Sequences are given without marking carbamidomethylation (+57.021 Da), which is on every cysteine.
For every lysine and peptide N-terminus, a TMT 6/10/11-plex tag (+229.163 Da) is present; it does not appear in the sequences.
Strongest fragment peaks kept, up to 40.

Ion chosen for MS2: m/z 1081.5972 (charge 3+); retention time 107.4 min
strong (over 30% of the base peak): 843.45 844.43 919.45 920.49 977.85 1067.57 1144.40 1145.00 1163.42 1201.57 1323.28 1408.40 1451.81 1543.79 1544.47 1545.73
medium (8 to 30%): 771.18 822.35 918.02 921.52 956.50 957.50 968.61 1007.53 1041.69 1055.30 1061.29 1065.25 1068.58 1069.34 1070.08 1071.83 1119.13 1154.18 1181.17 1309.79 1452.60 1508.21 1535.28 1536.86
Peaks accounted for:
771.18	b12^2
822.35	y8
843.45	b6
918.02	b15^2
919.45	y9
920.49	y9 iso1
956.50	b7
1119.13	b19^2
1144.40	y22^2
1535.28	b28^2
Assignment: LSGINEIPRPFSPPVTSNTSPPPTAPLAR - fairly confident
Mods: only the fixed ones
Chemical formula: C143[13C]4H237N38[15N]O43
Precursor error: +1.1 ppm
Explained intensity: 23%
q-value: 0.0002
Source protein: F-BAR domain only protein 2 (Fcho2, Q3UQN2)
Protein's organism: Mus musculus
Stretches of unproven order: L1-E6, P8-S12, P13-V15, T16-T19, P22-A28

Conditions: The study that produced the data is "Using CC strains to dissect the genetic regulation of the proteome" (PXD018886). The sample analysed here came from Mus musculus. Protein digestion was performed with trypsin. Recorded with CID fragmentation (instrument: Orbitrap Fusion Lumos). Low-resolution MS/MS; allow 0.5 m/z on fragment masses.